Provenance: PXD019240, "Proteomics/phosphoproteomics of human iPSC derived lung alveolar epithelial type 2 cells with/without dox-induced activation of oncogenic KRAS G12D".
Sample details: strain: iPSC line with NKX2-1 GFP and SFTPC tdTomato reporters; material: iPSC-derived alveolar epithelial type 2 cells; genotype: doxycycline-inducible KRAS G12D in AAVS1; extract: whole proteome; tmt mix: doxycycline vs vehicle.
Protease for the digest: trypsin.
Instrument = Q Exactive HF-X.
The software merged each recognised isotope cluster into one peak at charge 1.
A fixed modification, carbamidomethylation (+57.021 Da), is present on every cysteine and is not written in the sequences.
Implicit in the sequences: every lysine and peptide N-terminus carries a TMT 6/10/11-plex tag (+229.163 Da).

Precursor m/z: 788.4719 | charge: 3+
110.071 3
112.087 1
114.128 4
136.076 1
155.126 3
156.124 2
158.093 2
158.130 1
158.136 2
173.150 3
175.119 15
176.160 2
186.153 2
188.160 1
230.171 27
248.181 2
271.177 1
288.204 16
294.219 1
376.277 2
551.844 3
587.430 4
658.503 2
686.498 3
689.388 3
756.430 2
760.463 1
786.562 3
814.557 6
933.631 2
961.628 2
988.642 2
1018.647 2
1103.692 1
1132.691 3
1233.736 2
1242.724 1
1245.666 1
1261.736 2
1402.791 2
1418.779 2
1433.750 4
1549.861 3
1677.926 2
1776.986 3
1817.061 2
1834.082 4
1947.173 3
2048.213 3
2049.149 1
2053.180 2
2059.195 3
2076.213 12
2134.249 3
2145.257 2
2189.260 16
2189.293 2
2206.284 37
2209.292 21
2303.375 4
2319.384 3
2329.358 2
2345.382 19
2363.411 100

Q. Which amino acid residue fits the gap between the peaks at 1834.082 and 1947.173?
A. The observed gap, 113.091, agrees with the residue mass of leucine or isoleucine (L/I), 113.084.

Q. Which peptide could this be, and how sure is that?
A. KVQFGNENTKLELR
Reliability: 99%

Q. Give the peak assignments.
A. 2363.41 precursor; 230.17 whole tag; 288.20 y_2; 175.12 y_1; 2076.21 b_12; 814.56 b_3; 587.43 b_1; 1834.08 b_10; 686.50 b_2; 2059.20 b_12-NH3; 1947.17 b_11; 1776.99 y_13; 1549.86 y_11; 1132.69 b_6; 551.84 y_7^2; 786.56 a_3; 2048.21 a_12; 1817.06 b_10-NH3; 933.63 a_4; 1261.74 b_7; 1402.79 y_10; 961.63 b_4; 658.50 a_2; 1018.65 b_5; 1677.93 y_12; 158.09 y_1-NH3; 1233.74 a_7; 988.64 y_6; 2189.29 b_13; 112.09 immonium R-NH3; 294.22 b_1^2; 271.18 y_2-NH3

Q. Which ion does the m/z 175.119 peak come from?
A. The signal at m/z 175.119 corresponds to y_1, namely the last residue (R), charge 1+.

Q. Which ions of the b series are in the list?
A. b1, b2, b3, b4, b5, b6, b7, b10, b11, b12 and b13.

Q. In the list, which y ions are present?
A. y1, y2, y6, y7, y10, y11, y12 and y13.

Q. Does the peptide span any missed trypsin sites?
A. The number of missed sites is 2: after K1 and K10.